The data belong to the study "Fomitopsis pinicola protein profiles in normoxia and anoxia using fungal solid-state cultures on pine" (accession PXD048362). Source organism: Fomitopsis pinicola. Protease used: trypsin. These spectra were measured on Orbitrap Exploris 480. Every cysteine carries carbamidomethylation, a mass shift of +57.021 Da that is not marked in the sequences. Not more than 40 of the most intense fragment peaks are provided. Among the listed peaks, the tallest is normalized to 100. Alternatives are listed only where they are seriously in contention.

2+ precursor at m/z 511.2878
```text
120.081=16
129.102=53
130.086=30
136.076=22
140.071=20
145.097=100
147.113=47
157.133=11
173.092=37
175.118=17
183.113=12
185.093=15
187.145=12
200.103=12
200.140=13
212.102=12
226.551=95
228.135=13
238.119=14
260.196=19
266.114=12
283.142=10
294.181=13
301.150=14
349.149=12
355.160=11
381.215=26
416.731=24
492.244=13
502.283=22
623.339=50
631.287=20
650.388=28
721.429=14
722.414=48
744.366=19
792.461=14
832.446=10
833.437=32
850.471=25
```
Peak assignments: {"129.102": "y(1)-H2O+", "147.113": "y(1)+", "130.086": "y(1)-NH3+", "650.388": "y(5)+", "136.076": "Imm-Y", "502.283": "parent-H2O++", "631.287": "b(6)-H2O+", "744.366": "b(7)-H2O+", "260.196": "y(2)+", "301.150": "b(3)+", "792.461": "y(7)+", "721.429": "y(6)+", "212.102": "b(2)-H2O+", "349.149": "internal AYN", "355.160": "b(4)-NH3+", "283.142": "b(3)-H2O+"}
Possible identities:
1) QTAAYNLIK | 0.99
Error: +0.6 ppm | Source protein: ATP-dependent 6-phosphofructokinase (FOMPIDRAFT_1026181, S8DTB5) | Position in protein: 139-147 | Neutral mass: 1020.561 Da | Order taken from the database: Q1-T2, Y5-L7